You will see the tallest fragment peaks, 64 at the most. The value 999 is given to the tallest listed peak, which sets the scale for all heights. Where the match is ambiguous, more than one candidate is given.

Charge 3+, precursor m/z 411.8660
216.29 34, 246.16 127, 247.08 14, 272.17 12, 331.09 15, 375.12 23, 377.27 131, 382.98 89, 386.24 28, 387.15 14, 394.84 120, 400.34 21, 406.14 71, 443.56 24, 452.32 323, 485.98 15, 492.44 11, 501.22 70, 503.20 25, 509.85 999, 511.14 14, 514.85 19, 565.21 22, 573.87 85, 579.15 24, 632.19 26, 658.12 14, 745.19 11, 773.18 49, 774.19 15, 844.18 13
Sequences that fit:
1. SKDDREQEAR - 99%
Mods: none | Formula: C47H80N18O21 | Monoisotopic mass: 1232.5745 Da | Mass error: +1.3 ppm | Share of listed intensity explained: 83% | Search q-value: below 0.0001 | From protein: Flotillin-like protein FloT (floT, O32076) | Residues: 127-136 | Species: Bacillus subtilis | Precursor neutral mass: 1232.576 Da
Ion assignments:
216.29 34 = n/a, 246.16 127 = y2, 247.08 14 = n/a, 272.17 12 = n/a, 331.09 15 = b3, 375.12 23 = y3, 377.27 131 = y9-NH3^3 or y9-H2O^3, 382.98 89 = y9^3, 386.24 28 = n/a, 387.15 14 = n/a, 394.84 120 = y6^2, 400.34 21 = n/a, 406.14 71 = prec-H2O^3, 443.56 24 = n/a, 452.32 323 = y7^2, 485.98 15 = n/a, 492.44 11 = n/a, 501.22 70 = n/a, 503.20 25 = y4, 509.85 999 = y8^2, 511.14 14 = n/a, 514.85 19 = n/a, 565.21 22 = n/a, 573.87 85 = y9^2, 579.15 24 = n/a, 632.19 26 = y5, 658.12 14 = n/a, 745.19 11 = n/a, 773.18 49 = n/a, 774.19 15 = n/a, 844.18 13 = n/a

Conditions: Material from Bacillus subtilis subsp. subtilis NCIB 3610 = ATCC 6051 = DSM 10 was analysed. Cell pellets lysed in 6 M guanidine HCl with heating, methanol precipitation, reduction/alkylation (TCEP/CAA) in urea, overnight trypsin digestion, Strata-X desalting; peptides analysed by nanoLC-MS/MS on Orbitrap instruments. Experimental condition: strain: NCIB 3610; material: pellicle biofilm cells; time: 28 h. Cleavage enzyme: trypsin. The method of fragmentation was HCD. Fragment masses are of low resolution, good to about 0.5 m/z.